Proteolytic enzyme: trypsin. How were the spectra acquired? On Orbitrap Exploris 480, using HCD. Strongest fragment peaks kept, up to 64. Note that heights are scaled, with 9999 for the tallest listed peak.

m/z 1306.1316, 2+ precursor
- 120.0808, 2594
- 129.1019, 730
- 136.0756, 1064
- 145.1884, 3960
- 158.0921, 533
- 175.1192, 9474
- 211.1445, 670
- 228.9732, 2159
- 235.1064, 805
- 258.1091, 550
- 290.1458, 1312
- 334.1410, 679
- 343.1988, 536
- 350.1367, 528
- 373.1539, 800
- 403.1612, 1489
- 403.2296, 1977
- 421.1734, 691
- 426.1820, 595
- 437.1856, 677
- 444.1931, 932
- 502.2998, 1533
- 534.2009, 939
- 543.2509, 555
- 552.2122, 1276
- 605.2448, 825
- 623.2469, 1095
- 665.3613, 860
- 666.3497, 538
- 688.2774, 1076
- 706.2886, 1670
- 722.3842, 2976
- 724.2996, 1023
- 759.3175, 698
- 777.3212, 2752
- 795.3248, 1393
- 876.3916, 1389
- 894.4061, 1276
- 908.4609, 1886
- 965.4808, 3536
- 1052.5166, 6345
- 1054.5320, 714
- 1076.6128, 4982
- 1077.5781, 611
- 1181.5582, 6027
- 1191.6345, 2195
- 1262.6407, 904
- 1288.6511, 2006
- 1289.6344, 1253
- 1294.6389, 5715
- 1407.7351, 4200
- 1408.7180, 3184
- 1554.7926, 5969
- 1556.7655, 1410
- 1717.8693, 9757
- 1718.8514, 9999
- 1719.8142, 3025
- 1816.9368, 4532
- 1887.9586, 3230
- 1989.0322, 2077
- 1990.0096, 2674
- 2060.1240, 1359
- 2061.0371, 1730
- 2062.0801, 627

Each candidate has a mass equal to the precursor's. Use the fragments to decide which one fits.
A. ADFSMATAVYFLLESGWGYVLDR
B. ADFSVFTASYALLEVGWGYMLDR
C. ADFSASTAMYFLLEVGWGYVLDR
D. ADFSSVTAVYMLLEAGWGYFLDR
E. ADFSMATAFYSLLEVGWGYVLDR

Answer: A
The b and y ion matches total 24 for A, 5 for B, 10 for C, 6 for D and 17 for E.

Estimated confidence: very high, 99%
Ion assignments: y1 175.1192, y2 290.1458, y3 403.2296, y4 502.2998, y5 665.3613, y6 722.3842, y7 908.4609, y8 965.4808, y9 1052.5166, y10 1181.5582, y11 1294.6389, y12 1407.7351, y13 1554.7926, y14 1717.8693, y15 1816.9368, y16 1887.9586, y17 1989.0322, b3 334.1410, b4 421.1734, b5 552.2122, b6 623.2469, b7 724.2996, b8 795.3248, b9 894.4061, y1-NH3 158.0921, b4-H2O 403.1612, b5-H2O 534.2009, b6-H2O 605.2448, b7-H2O 706.2886, b8-H2O 777.3212, b9-H2O 876.3916, int. FS 235.1064, int. ATAV 343.1988, int. DFS 350.1367, int. FSMA 437.1856, F immonium 120.0808, Y immonium 136.0756